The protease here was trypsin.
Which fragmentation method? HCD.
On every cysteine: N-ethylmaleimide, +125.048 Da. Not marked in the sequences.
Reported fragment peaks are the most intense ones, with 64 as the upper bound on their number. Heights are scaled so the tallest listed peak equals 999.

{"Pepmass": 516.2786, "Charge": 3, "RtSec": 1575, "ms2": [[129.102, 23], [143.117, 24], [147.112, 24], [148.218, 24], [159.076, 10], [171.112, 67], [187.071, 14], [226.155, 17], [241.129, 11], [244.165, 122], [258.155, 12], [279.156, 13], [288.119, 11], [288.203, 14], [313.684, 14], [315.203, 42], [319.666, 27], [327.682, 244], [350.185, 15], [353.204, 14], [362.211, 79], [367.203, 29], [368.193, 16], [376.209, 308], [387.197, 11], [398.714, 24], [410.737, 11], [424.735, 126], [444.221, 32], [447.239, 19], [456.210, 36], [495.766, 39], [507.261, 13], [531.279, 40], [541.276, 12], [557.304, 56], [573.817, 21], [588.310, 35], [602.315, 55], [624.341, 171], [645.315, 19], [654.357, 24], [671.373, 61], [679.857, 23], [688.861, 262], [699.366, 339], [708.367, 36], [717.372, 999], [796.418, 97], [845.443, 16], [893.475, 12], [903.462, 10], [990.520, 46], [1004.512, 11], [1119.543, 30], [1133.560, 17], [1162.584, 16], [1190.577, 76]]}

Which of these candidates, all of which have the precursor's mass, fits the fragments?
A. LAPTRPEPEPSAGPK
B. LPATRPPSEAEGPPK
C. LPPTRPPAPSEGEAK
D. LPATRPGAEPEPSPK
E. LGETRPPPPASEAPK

LGETRPPPPASEAPK, choice E.

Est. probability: 0.99
Identified fragments:
717.372 y14^2
699.366 y7
376.209 b7^2
688.861 y13^2
327.682 b6^2
624.341 y12^2
424.735 b8^2
244.165 y2
796.418 y8
171.112 b2
557.304 b5
602.315 y6
990.520 y10
315.203 y3
531.279 y5
495.766 y10^2
708.367 y14-18^2
456.210 PASEA internal
444.221 GETR internal
367.203 b7-18^2
654.357 b6
398.714 y8^2
143.117 a2
147.112 y1
129.102 y1-18
679.857 y13-18^2
573.817 y11^2
447.239 y9^2
226.155 y2-18
350.185 y7^2
187.071 GE internal
279.156 b5^2
893.475 y9
258.155 TR internal
387.197 ETR internal
288.119 GET internal
159.076 AS internal